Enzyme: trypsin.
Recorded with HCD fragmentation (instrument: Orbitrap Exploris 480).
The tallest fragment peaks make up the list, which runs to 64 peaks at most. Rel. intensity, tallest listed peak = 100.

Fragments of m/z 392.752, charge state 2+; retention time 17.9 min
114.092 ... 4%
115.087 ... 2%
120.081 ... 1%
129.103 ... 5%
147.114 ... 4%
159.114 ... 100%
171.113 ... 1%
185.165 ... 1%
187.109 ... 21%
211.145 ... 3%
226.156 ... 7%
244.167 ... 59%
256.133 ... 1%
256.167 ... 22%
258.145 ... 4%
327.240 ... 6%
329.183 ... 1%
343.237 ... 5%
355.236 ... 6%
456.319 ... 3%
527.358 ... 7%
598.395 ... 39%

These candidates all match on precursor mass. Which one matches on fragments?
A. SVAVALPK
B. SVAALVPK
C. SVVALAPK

Candidate B. The matched b and y ions number 6 for A, 9 for B and 4 for C.

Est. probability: 99%
Labelled peaks: 129.103 y1-H2O | 147.114 y1 | 159.114 a2 | 171.113 int. VA | 187.109 b2 | 226.156 y2-H2O | 244.167 y2 | 256.167 int. AAL | 258.145 b3 | 329.183 b4 | 343.237 y3 | 355.236 int. VAAL | 456.319 y4 | 527.358 y5 | 598.395 y6